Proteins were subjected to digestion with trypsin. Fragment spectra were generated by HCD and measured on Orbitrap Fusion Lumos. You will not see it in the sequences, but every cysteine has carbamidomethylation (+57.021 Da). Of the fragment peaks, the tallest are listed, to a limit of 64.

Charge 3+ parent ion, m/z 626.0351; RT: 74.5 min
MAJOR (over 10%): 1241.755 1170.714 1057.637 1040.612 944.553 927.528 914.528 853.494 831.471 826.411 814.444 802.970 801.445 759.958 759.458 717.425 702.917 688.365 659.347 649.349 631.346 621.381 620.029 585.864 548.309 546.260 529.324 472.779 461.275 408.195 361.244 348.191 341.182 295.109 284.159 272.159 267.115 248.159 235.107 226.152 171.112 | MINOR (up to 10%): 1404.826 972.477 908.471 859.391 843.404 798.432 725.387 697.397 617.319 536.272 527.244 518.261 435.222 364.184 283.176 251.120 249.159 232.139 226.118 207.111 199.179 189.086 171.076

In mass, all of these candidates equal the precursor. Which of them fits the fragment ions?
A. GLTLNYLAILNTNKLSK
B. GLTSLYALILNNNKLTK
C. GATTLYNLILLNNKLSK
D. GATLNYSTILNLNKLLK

B - GLTSLYALILNNNKLTK. Matched b and y fragment ions: 4 for A, 19 for B, 0 for C and 0 for D.

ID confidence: almost certain
Peaks accounted for: 171.076 is TS-H2O internal, 171.112 is b2, 189.086 is TS internal, 207.111 is YA-CO internal, 235.107 is YA internal, 248.159 is y2, 272.159 is b3, 341.182 is b4-H2O, 348.191 is LYA internal, 361.244 is y3, 364.184 is SLY internal, 435.222 is SLYA internal, 461.275 is LYAL internal, 472.779 is y8 2+, 529.324 is y9 2+, 585.864 is y10 2+, 617.319 is b6-H2O, 620.029 is precursor-H2O 3+, 621.381 is y11 2+, 688.365 is b7-H2O, 702.917 is y12 2+, 717.425 is y6, 759.458 is y13 2+, 759.958 is y13 2+ iso1, 801.445 is b8-H2O, 802.970 is y14 2+, 814.444 is y7-NH3, 831.471 is y7, 853.494 is y15 2+, 914.528 is b9-H2O, 927.528 is y8-NH3, 944.553 is y8, 1040.612 is y9-NH3, 1057.637 is y9, 1170.714 is y10, 1241.755 is y11, 1404.826 is y12